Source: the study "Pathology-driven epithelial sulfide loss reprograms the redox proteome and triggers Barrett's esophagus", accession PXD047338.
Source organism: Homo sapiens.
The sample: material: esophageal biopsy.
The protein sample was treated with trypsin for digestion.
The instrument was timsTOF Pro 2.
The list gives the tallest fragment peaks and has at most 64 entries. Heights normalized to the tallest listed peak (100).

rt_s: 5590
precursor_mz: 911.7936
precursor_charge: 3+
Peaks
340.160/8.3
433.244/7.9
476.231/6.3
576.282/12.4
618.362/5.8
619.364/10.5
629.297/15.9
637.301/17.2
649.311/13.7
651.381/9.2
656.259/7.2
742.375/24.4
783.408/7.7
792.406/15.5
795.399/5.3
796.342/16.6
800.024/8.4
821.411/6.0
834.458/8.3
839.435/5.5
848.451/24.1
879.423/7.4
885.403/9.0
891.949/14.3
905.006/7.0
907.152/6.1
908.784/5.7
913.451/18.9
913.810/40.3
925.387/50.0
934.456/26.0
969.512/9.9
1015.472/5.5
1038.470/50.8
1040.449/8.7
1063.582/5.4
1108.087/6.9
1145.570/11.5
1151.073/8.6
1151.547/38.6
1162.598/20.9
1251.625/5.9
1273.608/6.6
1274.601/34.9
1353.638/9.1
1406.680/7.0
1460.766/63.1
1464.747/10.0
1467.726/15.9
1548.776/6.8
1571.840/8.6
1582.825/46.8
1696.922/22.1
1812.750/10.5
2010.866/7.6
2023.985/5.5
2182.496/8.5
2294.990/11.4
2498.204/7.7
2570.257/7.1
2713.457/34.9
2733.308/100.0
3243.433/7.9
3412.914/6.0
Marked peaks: 433.244 y5; 649.311 y7; 796.342 y8; 925.387 y9; 1038.470 y10; 1151.547 y11; 576.282 y11²⁺; 1460.766 y14; 618.362 b5; 934.456 b8; 1145.570 b10; 1273.608 b11; 637.301 b11²⁺; 742.375 b13²⁺; 1582.825 b14; 848.451 b15²⁺; 905.006 b16²⁺; 969.512 b17²⁺; 1151.073 b20²⁺; 891.949 y17-NH3²⁺; 1353.638 b12-NH3; 783.408 b14-NH3²⁺; 839.435 b15-H2O²⁺; 2498.204 b23-H2O; 2570.257 b24-NH3; 340.160 internal-PNQ
Proposed peptide: TKQFIDSNPNQPLVILEM(ox)ESGASAK
Chance of being right: 90%
Lower-ranked matches: none in contention
Mods: oxidation on M18; Chemical formula: C118H193N31O41S; Calculated monoisotopic mass: 2732.3691 Da; Precursor error: -3.7 ppm; Cleavages seen: 11 of 24; Source protein: Alanine--tRNA ligase, cytoplasmic (AARS1, P49588); Position in protein: 845-869; Measured neutral mass: 2732.359 Da